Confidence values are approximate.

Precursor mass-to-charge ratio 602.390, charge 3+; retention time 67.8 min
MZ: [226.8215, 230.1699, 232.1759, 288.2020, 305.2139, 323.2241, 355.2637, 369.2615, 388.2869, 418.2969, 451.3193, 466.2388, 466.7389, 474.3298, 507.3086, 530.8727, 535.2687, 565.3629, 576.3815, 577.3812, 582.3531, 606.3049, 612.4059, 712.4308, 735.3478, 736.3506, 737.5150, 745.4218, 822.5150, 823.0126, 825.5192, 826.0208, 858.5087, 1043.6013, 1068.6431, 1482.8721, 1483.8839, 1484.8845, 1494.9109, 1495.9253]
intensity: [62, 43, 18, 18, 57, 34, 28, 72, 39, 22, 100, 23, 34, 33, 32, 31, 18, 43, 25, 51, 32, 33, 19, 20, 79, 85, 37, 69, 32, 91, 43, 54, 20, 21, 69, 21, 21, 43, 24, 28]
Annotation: 451.3193 y(1) | 745.4218 y(3) | 858.5087 y(4) | 1068.6431 y(6) | 737.5150 b(1) | 369.2615 b(1)++ | 474.3298 b(3)++ | 530.8727 b(4)++ | 612.4059 b(5)++ | 305.2139 whole tag
Peptide candidates:
1. [+304.2071]-K[+304.2071]PLIYMK[+304.2071] [99%]
Mods: a TMTpro tag on the N-terminus, a TMTpro tag on K1 and a TMTpro tag on K7
Chemical formula: C67[13C]21H148N12[15N]6O18S
Calculated mass: 1804.1466 Da
Intensity explained: 31%
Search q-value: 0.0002
Protein match: protein-glutamate O-methyltransferase (B9G79_05095, A0A1Z3N693)
Organism: Bdellovibrio bacteriovorus
Neutral mass: 1804.148 Da
Order taken from the database: P2-L3

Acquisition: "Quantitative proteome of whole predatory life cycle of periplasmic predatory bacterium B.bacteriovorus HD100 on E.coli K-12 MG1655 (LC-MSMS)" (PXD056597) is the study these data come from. Sample from Bdellovibrio bacteriovorus HD100. Conditions of this sample: strain: HD100 and K-12 MG1655; material: cell pellet; genotype: wild type; medium: Ca/HEPES buffer. Enzyme: trypsin. Instrument for these spectra: Orbitrap Fusion Lumos.